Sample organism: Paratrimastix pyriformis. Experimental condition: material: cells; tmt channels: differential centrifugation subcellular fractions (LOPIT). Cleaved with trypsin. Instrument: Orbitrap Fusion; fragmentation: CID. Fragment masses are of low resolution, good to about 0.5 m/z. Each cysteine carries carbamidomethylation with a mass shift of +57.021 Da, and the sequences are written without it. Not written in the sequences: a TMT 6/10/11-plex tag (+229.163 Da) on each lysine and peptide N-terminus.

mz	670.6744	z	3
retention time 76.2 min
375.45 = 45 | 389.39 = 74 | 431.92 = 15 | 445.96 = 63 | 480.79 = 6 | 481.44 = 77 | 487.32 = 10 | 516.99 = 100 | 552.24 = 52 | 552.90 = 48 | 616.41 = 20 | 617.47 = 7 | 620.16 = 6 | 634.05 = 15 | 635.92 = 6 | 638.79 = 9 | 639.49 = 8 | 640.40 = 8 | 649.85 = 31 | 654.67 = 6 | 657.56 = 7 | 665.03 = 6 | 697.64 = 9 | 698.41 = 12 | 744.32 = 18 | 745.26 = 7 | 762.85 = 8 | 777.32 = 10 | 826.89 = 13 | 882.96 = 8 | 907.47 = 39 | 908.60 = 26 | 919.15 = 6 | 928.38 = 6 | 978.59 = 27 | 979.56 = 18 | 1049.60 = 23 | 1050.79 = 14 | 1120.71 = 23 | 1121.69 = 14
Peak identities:
- y4, 487.32
- y5 +E, 616.41
- y6 +Q, 744.32
- y7 +Y, 907.47
- y8 +A, 978.59
- y9 +A, 1049.60
- y10 +A, 1120.71
- b3 +YCS, 640.40
- b4 +H, 777.32
- b4^2+, 389.39
- b5^2+ +L, 445.96
- b6^2+ +A, 481.44
- b7^2+ +A, 516.99
- b8^2+ +A, 552.24
- b9^2+ +Y, 634.05
- b11^2+ +QE, 762.85
- b12^2+ +Q, 826.89
- b13^2+ +L, 882.96
- precursor-H2O^3+, 665.03
- y6 isotope, 745.26
- y7 isotope, 908.60
- y8 isotope, 979.56
- y9 isotope, 1050.79
- y10 isotope, 1121.69
Leading candidate: YCSHLAAAYQEQLAR
ID confidence: almost certain
Mods: only the fixed ones
Formula: C85[13C]4H137N24[15N]O26S
Calculated monoisotopic mass: 2008.9992 Da
Precursor error: +1.1 ppm
Share of listed intensity explained: 75%
Bond coverage: 11 of 14
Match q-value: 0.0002
From protein: Myb-like domain-containing protein (PAPYR_10177, A0ABQ8U6M1)
Residues: 810-824
Organism: Paratrimastix pyriformis
Order not fixed by the main ion series: Y1-S3, A14-R15